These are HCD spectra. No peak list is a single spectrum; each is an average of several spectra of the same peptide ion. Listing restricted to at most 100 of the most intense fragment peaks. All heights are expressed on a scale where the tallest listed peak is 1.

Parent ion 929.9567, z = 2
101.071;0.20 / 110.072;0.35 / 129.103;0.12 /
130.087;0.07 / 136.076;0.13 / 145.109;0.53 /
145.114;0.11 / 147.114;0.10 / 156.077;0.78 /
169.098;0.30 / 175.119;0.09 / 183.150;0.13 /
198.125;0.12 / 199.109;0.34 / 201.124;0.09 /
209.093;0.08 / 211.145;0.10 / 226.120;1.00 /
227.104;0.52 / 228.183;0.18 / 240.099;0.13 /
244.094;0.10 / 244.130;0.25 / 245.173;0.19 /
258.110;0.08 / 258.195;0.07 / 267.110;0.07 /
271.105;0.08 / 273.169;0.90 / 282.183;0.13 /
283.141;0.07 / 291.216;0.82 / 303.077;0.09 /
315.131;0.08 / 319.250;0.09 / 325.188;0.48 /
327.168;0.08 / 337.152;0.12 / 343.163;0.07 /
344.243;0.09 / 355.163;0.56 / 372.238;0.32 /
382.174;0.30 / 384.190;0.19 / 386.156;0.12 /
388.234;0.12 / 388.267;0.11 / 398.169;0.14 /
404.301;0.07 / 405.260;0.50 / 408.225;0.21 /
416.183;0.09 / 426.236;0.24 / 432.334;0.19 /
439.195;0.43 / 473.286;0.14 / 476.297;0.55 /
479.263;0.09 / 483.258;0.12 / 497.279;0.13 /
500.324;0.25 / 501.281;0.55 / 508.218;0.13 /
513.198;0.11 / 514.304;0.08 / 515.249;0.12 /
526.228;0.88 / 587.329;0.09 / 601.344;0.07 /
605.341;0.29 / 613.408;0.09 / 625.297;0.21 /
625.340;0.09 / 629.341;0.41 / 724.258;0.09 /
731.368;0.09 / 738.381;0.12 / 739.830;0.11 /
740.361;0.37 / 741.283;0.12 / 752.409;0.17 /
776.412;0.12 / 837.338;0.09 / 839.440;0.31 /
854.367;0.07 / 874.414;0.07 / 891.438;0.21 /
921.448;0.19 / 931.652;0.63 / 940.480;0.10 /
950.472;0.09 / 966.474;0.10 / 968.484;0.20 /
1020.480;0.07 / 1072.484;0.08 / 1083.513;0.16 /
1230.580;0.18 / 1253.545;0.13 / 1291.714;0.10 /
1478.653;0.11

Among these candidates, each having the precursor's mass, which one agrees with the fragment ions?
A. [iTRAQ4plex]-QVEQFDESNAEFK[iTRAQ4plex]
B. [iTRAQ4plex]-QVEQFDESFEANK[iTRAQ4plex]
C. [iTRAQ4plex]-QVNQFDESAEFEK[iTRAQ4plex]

Option B. Matched b and y ions per candidate: 13 for A, 16 for B and 3 for C.

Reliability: 99%
Identified fragments: 101.07 [Q immonium]; 145.11 [cleaved tag]; 245.17 [a1]; 273.17 [b1]; 291.22 [y1]; 315.13 [internal EAN]; 344.24 [a2]; 372.24 [b2]; 388.23 [y2-17]; 405.26 [y2]; 473.29 [a3]; 476.30 [y3]; 501.28 [b3]; 587.33 [y4-18]; 601.34 [a4]; 605.34 [y4]; 629.34 [b4]; 752.41 [y5]; 776.41 [b5]; 839.44 [y6]; 874.41 [b6-17]; 891.44 [b6]; 921.45 [p-17^2+]; 950.47 [y7-18]; 968.48 [y7]; 1020.48 [b7]; 1083.51 [y8]; 1230.58 [y9]